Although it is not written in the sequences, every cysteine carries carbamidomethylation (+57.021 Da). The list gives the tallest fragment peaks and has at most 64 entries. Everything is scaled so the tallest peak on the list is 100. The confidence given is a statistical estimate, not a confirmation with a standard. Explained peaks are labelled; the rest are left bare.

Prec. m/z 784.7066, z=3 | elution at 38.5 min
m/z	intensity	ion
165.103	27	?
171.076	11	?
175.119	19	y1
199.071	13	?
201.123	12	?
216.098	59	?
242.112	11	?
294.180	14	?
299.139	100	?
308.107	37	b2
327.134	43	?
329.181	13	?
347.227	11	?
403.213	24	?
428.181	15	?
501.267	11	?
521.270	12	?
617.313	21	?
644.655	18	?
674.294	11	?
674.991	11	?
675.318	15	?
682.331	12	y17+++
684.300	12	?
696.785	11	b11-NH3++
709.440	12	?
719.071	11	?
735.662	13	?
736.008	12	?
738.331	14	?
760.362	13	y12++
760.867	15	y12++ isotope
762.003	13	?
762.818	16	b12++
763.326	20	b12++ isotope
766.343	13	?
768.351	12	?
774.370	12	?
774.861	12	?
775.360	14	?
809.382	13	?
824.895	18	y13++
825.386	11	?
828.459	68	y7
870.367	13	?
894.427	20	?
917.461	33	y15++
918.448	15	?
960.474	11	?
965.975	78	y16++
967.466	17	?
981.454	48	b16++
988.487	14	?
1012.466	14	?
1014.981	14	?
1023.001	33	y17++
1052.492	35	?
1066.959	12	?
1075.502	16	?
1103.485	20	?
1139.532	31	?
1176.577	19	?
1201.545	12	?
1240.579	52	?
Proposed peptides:
  FCNPGKEYRPCDPQLVSER - 90%
Monoisotopic mass: 2351.0787 Da
Mass error: +8.2 ppm
Intensity explained: 31%
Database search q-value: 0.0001
Protein: Spectrin beta chain, non-erythrocytic 2 (SPTBN2, O15020)
Residues: 597-615
Precursor neutral mass: 2351.098 Da
Stretches of unproven order: F1-C2, G5-K6, Y8-D12, P13-V16, S17-E18
Apparently also in the isolation window: YYTSASGDEM(ox)VSLK, charge 2, m/z 783.85; its peaks: 327.134: b2; 347.227: y3; 428.181: b3; 894.427: y8; 1052.492: y10; 1139.532: y11; 1240.579: y12

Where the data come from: Species listed for the study: Homo sapiens and Mus musculus. The study maps the composition of the excitatory synapse by proteomics of postsynaptic density (PSD) preparations from human iPSC-derived induced neurons and third-trimester fetal human cortex. It also maps the interactors of the neurodevelopmental disorder proteins CUL3 and DDX3X by immunoprecipitation from adult mouse cortex, with IgG as control. enzyme=trypsin. Instrument: Q Exactive; fragmentation: HCD.